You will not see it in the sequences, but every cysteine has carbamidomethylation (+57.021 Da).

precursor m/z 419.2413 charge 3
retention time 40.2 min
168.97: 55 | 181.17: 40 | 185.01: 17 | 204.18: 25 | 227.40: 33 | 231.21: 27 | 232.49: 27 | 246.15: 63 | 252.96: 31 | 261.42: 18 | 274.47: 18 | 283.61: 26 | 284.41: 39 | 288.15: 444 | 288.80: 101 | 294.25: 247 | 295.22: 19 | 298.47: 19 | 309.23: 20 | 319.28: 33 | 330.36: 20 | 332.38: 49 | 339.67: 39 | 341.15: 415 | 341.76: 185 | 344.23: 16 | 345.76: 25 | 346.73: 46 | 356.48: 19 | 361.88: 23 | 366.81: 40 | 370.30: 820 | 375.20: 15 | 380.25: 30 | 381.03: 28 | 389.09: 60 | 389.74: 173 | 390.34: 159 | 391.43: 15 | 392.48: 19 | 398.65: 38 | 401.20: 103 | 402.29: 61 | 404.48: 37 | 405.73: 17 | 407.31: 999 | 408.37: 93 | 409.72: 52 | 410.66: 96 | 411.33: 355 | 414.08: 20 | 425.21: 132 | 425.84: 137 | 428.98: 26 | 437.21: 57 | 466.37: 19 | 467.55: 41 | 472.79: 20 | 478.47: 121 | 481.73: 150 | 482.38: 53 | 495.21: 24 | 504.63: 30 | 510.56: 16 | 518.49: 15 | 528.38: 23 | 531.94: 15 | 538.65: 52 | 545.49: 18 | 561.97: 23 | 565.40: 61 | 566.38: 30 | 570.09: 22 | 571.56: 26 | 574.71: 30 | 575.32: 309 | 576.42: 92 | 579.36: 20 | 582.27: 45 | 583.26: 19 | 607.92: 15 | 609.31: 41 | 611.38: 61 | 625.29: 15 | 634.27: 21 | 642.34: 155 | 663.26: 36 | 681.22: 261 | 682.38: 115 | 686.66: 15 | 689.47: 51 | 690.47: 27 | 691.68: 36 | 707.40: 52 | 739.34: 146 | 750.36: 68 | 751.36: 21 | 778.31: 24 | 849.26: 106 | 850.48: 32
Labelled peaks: 181.17 = y1 +R(+6.02), 294.25 = y2 +I, 407.31 = y3 +L, 478.47 = y4 +A, 575.32 = y5 +P, 288.15 = y5^2, 410.66 = y7^2 +ED, 437.21 = b4, 681.22 = b6 +ED, 341.15 = b6^2, 778.31 = b7 +P, 389.74 = b7^2, 849.26 = b8 +A, 425.21 = b8^2, 481.73 = b9^2 +L, 401.20 = y7-H2O^2, 408.37 = y3 M+1, 576.42 = y5 M+1, 682.38 = b6 M+1
Interpretation: VSHIEDPALIR(+6.02)
Est. probability: 0.99
Formula: C49[13C]6H92N16O17 | Explained intensity: 48% | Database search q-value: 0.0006 | Protein's organism: Mus musculus

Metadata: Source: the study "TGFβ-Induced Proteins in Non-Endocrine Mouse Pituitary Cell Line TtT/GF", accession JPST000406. The sample derives from Mus musculus. Conditions of this sample: strain: TtT/GF; material: cultured cells; silac mix: vehicle (light) and TGFβ (heavy); fraction: fraction 8. Cleavage enzyme: trypsin. Run on LTQ Orbitrap. Fragments were measured at unit resolution, so match them within 0.5 m/z.